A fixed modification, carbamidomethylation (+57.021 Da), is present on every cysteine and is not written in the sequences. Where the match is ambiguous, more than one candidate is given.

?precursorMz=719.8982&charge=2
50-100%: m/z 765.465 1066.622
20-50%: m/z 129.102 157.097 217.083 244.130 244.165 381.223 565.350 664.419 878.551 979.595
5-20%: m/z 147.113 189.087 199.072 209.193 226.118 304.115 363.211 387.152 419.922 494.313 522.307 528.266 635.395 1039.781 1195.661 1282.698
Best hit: GVSESTLTVALHPK (99%)
Calculated monoisotopic mass: 1437.7827 Da | Intensity explained: 92% | Bonds covered: 12 of 13 | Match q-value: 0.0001
Fragment assignments:
- 147.113: y1 +K
- 244.165: y2 +P
- 381.223: y3 +H
- 494.313: y4 +L
- 565.350: y5 +A
- 664.419: y6 +V
- 765.465: y7 +T
- 878.551: y8 +L
- 979.595: y9 +T
- 1066.622: y10 +S
- 1195.661: y11 +E
- 1282.698: y12 +S
- 157.097: b2 +GV
- 244.130: b3 +S
- 363.211: y3-18
- 226.118: b3-18
- 129.102: a2
- 189.087: internal ST
- 199.072: internal SE-18
- 217.083: internal SE
- 304.115: internal SES

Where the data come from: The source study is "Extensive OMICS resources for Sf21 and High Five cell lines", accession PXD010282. Species listed for the study: Spodoptera frugiperda and Trichoplusia ni. Conditions of this sample: strain: High Five; material: cells; extract: tryptic peptides, high pH reversed-phase prefractionated; method: MaxQuant Andromeda peak list, HCD FTMS. Protein cleavage by trypsin. Fragment peaks have been charge-reduced to 1+ wherever their charge could be determined.